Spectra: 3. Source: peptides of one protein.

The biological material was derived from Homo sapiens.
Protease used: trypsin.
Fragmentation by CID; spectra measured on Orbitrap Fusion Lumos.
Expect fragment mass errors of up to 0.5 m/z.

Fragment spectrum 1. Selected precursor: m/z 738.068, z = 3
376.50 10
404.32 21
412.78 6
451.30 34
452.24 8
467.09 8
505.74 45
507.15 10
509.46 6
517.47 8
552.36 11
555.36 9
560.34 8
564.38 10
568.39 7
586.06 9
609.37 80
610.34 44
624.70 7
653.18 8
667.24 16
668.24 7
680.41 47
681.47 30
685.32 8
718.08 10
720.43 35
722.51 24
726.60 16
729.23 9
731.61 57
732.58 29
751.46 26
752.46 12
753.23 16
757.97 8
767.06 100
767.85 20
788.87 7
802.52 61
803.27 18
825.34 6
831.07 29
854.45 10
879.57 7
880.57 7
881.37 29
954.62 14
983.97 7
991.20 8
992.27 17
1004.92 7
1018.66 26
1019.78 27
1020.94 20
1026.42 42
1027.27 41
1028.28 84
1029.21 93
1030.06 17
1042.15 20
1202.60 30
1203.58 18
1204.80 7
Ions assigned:
451.30	y1
552.36	y2
609.37	y3
680.41	y4
751.46	y5
376.50	y5++
879.57	y6
1202.60	y9
412.78	b2++
505.74	b4++
667.24	b7++
731.61	b8++
767.06	b9++
802.52	b10++
831.07	b11++
881.37	b12++
722.51	b8-H2O++
757.97	b9-H2O++
452.24	y1 M+1
752.46	y5 M+1
1203.58	y9 M+1
Likeliest peptide: [TMTpro]-SK[TMTpro]ADSC[Methylthio]SQAAGTK[TMTpro] [0.99]

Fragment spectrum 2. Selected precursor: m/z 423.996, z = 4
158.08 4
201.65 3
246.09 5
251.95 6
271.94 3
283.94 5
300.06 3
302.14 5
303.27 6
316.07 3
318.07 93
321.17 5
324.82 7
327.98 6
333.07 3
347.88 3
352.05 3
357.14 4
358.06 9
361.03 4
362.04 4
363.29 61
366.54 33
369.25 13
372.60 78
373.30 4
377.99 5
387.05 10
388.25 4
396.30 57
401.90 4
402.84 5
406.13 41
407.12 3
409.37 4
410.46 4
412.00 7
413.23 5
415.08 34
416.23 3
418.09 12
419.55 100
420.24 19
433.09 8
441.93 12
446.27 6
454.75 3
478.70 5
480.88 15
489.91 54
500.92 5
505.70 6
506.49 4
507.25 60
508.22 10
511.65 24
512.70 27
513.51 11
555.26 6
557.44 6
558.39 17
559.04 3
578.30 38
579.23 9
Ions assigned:
246.09	y2
420.24	y4
507.25	y5
578.30	y6
358.06	y7++
369.25	b1++
418.09	b2++
489.91	b4++
558.39	b5++
372.60	b5+++
396.30	b6+++
419.55	prec-H2O++++
508.22	y5 M+1
579.23	y6 M+1
Likeliest peptide: [TMTpro]-K[TMTpro]PGSHASSSAR [0.99]

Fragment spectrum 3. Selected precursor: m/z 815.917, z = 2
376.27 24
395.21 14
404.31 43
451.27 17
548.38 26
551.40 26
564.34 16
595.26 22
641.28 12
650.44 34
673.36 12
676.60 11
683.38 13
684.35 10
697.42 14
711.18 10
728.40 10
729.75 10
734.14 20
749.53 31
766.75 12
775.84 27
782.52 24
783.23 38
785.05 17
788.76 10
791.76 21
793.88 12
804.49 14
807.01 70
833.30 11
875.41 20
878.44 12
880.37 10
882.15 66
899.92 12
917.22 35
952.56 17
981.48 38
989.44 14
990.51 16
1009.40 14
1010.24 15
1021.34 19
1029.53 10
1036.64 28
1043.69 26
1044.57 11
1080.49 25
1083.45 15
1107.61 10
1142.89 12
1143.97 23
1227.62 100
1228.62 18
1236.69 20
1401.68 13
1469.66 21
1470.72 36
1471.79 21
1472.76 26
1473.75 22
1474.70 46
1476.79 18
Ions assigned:
395.21	y3
595.26	y5
981.48	y9
1080.49	y10
1227.62	y11
404.31	b1
551.40	b2
650.44	b3
749.53	b4
1036.64	b7
1107.61	b8
1236.69	b9
376.27	a1
807.01	prec-H2O++
1228.62	y11 M+1
Likeliest peptide: [TMTpro]-VFVVGTEAEAC[Methylthio]R [0.99]

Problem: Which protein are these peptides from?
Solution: Splicing factor, arginine/serine-rich 19 (SCAF1, Q9H7N4).

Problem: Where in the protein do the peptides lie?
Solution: VFVVGTEAEACR (352-363), KPGSHASSSAR (561-571), SKADSCSQAAGTK (945-957).

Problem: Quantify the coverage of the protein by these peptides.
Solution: 3% (36 of 1312 residues).